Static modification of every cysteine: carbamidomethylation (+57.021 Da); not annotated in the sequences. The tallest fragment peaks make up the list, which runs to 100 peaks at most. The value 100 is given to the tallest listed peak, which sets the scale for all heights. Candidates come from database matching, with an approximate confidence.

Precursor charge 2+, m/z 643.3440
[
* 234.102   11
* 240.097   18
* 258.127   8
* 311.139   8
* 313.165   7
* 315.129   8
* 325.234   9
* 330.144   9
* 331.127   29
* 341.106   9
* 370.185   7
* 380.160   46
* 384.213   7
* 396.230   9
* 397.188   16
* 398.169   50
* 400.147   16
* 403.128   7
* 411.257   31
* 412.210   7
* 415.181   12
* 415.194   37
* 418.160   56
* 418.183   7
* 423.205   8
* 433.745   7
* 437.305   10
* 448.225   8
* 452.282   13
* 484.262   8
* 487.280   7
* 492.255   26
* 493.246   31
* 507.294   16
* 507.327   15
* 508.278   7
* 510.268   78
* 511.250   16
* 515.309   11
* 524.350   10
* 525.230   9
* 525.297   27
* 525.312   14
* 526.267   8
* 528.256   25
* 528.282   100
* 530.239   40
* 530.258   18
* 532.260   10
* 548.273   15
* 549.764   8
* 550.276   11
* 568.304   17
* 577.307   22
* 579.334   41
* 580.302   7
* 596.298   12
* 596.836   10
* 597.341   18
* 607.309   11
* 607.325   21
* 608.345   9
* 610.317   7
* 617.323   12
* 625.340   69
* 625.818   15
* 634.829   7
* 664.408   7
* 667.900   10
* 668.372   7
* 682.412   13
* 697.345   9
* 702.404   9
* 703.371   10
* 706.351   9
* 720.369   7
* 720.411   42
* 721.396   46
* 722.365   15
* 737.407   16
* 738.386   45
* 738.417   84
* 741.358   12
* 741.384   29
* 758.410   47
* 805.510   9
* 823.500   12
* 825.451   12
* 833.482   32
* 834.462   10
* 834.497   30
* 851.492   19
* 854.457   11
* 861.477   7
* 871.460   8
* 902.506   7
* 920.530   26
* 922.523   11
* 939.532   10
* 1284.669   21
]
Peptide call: QQASLPLLSNTN
ID confidence: good, 90%
Mods: none
Chemical formula: C54H92N16O20
Explained intensity: 48%
Backbone bonds with an ion: 5 of 11
Protein: Chymotrypsinogen A (P00766)
Taxon: Bos taurus
Precursor neutral mass: 1284.673 Da
Peptide ends: one end was not made by the enzyme
Order taken from the database: Q1-S4, S9-N12
Fragment annotation: b2-NH3 (240.097), b3-NH3 (311.139), y3-H2O (330.144), y3-NH3 (331.127), b4-H2O (397.188), b4-NH3 (398.169), b4 (415.194), y4-NH3 (418.160), b5-H2O (510.268), b5-NH3 (511.250), b5 (528.282), y5-H2O (530.258), y5 (548.273), a6 (597.341), b6-H2O (607.325), b6 (625.340), precursor-NH3 2+ (634.829), b7-H2O (720.411), b7-NH3 (721.396), b7 (738.417), y7-NH3 (741.384), y7 (758.410), b8-H2O (833.482), b8-NH3 (834.462), b8 (851.492), y8-NH3 (854.457), b9-H2O (920.530)

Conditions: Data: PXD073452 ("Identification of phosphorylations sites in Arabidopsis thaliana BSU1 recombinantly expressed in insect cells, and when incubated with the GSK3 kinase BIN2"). This one is from Arabidopsis thaliana. Enzymatic digestion was performed using chymotrypsin.